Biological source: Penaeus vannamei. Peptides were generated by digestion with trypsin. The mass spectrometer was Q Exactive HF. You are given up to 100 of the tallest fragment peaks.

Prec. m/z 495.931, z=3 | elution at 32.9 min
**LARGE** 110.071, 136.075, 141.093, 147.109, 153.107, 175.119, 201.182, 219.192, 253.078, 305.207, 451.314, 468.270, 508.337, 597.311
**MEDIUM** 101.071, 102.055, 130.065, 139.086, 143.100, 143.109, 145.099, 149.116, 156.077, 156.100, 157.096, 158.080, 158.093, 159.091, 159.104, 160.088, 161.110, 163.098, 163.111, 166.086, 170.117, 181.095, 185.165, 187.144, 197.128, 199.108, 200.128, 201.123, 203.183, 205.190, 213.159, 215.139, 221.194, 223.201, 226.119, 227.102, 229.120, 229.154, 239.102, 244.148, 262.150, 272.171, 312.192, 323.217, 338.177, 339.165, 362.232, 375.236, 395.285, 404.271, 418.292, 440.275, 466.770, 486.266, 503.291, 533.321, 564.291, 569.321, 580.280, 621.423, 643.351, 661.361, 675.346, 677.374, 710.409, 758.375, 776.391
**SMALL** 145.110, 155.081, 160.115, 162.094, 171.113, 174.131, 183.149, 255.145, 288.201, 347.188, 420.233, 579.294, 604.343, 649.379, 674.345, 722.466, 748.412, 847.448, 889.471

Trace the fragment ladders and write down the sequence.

Precursor m/z 495.931, charge 3+, neutral mass 1484.771 Da.

The y series goes from the C-terminus, and its starting value is water plus a proton (19.018):
y1 175.119: +156.101 = R
y2 262.150: +87.031 = S
y3 375.236: +113.086 = L/I
y4 503.291: +128.055 = Q
y5 604.343: +101.052 = T
y6 661.361: +57.018 = G
y7 776.391: +115.030 = D
y8 889.471: +113.080 = L/I
What remains between the final y ion and the whole peptide (MH+)? 596.31 = a gap that may be E + Y, after taking off the terminal +304.21 (this step gives no order)

b series from the N-terminal end, starting value H+ (1.007):
b1 468.270: +467.263 = Y with the terminal +304.21
b2 597.311: +129.041 = E
b3 710.409: +113.098 = L/I

The peptide that matches is [iTRAQ8plex]-YELDGTQLSR, with a calculated mass of 1484.778 Da. Telling L from I takes more than these masses.

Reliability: firm
Peak annotations:
* 175.119 = y1
* 262.150 = y2
* 375.236 = y3
* 503.291 = y4
* 604.343 = y5
* 661.361 = y6
* 776.391 = y7
* 889.471 = y8
* 468.270 = b1
* 597.311 = b2
* 710.409 = b3
* 158.093 = y1-NH3
* 486.266 = y4-NH3
* 643.351 = y6-H2O
* 758.375 = y7-H2O
* 440.275 = a1
* 569.321 = a2
* 101.071 = Imm-Q
* 102.055 = Imm-E
* 136.075 = Imm-Y